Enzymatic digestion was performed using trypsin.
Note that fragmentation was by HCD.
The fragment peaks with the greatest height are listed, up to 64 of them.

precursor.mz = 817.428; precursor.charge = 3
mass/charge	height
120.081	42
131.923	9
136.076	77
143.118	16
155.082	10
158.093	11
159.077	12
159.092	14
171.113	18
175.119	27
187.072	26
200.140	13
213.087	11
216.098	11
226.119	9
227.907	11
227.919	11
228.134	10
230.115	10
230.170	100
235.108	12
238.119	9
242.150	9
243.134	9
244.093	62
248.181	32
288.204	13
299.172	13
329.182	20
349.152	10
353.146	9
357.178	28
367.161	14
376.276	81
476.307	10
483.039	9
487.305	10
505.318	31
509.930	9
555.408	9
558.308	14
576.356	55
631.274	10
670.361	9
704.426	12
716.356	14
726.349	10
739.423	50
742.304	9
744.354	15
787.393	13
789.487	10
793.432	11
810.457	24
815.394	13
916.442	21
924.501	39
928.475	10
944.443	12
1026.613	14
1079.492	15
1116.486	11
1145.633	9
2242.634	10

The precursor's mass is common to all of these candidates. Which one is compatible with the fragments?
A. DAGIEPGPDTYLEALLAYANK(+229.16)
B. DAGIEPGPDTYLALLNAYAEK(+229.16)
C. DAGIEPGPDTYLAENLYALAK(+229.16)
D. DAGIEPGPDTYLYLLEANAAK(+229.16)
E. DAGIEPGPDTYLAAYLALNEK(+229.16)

DAGIEPGPDTYLALLNAYAEK(+229.16) (B).

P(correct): 0.99
Peak assignments: 136.076 imm Y, 143.118 int. GI-CO, 155.082 int. PG, 159.077 a2, 171.113 int. GI, 187.072 b2, 200.140 int. LN-CO, 213.087 int. PD, 216.098 a3, 228.134 int. LN, 230.170 whole tag, 235.108 int. AY, 242.150 int. AGI, 243.134 int. IE, 244.093 b3, 299.172 int. LNA, 329.182 a4, 349.152 int. NAY, 357.178 b4, 367.161 int. PGPD, 376.276 y1, 487.305 y2-H2O, 505.318 y2, 576.356 y3, 631.274 int. PGPDTY, 739.423 y4, 793.432 y5-NH3, 810.457 y5, 924.501 y6, 1116.486 b11